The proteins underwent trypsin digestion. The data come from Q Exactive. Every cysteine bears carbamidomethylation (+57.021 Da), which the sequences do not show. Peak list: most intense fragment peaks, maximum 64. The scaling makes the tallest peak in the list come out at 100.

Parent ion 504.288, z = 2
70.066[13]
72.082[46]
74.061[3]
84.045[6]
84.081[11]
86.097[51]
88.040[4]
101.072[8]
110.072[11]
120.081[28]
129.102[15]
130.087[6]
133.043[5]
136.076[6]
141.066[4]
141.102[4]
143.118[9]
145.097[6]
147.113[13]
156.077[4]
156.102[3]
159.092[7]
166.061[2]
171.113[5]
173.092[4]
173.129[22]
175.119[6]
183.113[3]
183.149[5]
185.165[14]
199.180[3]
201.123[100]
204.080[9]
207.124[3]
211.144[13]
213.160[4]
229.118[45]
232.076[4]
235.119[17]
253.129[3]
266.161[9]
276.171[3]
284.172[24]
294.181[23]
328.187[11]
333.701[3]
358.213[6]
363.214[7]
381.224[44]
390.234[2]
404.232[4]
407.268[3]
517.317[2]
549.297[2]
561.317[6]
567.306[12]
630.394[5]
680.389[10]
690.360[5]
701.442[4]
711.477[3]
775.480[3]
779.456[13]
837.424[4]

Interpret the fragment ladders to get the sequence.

For the precursor at m/z 504.288 in charge state 2+, the neutral mass is 1006.561 Da.

y series (read from the C-terminus; start 19.018, water plus a proton):
y1 147.113: +128.095 = K
y2 284.172: +137.059 = H
y3 381.224: +97.052 = P
y4 567.306: +186.082 = W
y5 680.389: +113.083 = L/I
y6 779.456: +99.067 = V
Spacing between the final y ion and MH+: 228.11 = possibly D + L/I, or E + V, or M + P (order not shown)

b series, N-terminal end first, starting from the mass of a proton (1.007):
b2 229.118: +228.111 = possibly D + L/I, or E + V, or M + P (order not shown)
b3 328.187: +99.069 = V

Together the steps give [228.111]VLWPHK, with each open stretch written as its mass. Leu and Ile weigh the same, so both are written L.

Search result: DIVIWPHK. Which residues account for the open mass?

Gap 228.111 -> DI (228.111)
Total: 1006.560 Da calculated, 1006.561 Da from the precursor.

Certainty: 99%
Fragment ions:
ion	m/z
a2	201.123
Imm-L/I	86.097
Imm-V	72.082
b2	229.118
y3	381.224
y2	284.172
internal PH	235.119
y1-18	129.102
internal IV-28	185.165
y6	779.456
y1	147.113
Imm-P	70.066
y4	567.306
b3	328.187
Imm-H	110.072
Imm-K-17	84.081
y5	680.389
y2-18	266.161
Imm-W	159.092
y3-18	363.214
y1-17	130.087
internal IV	213.160
a1	88.040
internal PH-28	207.124
y4-18	549.297
y6(2+)	390.234